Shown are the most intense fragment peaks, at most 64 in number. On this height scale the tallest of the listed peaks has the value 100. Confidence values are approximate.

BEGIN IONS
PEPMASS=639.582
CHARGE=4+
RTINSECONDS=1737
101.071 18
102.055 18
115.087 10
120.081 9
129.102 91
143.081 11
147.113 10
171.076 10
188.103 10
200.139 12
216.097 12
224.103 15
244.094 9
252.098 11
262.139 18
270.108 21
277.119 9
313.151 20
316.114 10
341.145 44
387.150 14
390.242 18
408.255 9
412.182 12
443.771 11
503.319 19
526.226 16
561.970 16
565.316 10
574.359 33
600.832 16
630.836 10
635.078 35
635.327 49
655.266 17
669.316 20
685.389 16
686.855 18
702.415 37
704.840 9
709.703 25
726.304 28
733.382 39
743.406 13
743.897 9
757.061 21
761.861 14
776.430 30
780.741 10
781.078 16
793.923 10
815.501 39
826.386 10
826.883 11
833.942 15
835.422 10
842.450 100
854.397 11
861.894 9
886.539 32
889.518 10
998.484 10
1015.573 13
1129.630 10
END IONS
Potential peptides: {"QSAAADEAKPTLGDANEALQALKDK": "very strong"}
Mods: none
Theoretical neutral mass: 2554.2875 Da
Matched intensity: 86%
Bond coverage: 18 of 24
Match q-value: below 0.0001
From protein: Small ribosomal subunit protein bS1 (Celly_0178, F0RGI8)
Protein positions: 579-603
Stretches of unproven order: Q1-S2, D6-K9, G13-D14, L22-K23
Interpreted peaks: 147.113 (y_1); 262.139 (y_2); 503.319 (y_4); 574.359 (y_5); 702.415 (y_6); 815.501 (y_7); 408.255 (y_7^2); 886.539 (y_8); 443.771 (y_8^2); 1015.573 (y_9); 1129.630 (y_10); 565.316 (y_10^2); 600.832 (y_11^2); 686.855 (y_13^2); 743.406 (y_14^2); 793.923 (y_15^2); 842.450 (y_16^2); 561.970 (y_16^3); 709.703 (y_20^3); 733.382 (y_21^3); 757.061 (y_22^3); 780.741 (y_23^3); 216.097 (b_2); 129.102 (y_1-18); 685.389 (y_6-17); 833.942 (y_16-17^2); 270.108 (b_3-17); 341.145 (b_4-17); 412.182 (b_5-17); 526.226 (b_6-18); 655.266 (b_7-18); 726.304 (b_8-18); 854.397 (b_9-18); 669.316 (b_14-18^2); 704.840 (b_15-18^2); 761.861 (b_16-18^2); 826.386 (b_17-18^2); 826.883 (b_17-17^2); 861.894 (b_18-18^2); 101.071 (a_1); 188.103 (a_2); 635.078 (precursor-18^4); 635.327 (precursor-17^4); 115.087 (int(AA-28)); 143.081 (int(AA)); 200.139 (int(AK)); 244.094 (int(NE)); 316.114 (int(ADE)); 387.150 (int(AADE)); 102.055 (Imm-E); 781.078 (y_23^3 13C)

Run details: The study's record names Cellulophaga lytica and Pseudosulfitobacter pseudonitzschiae. Digest: trypsin. Spectra from Orbitrap Exploris 480, fragmentation method HCD.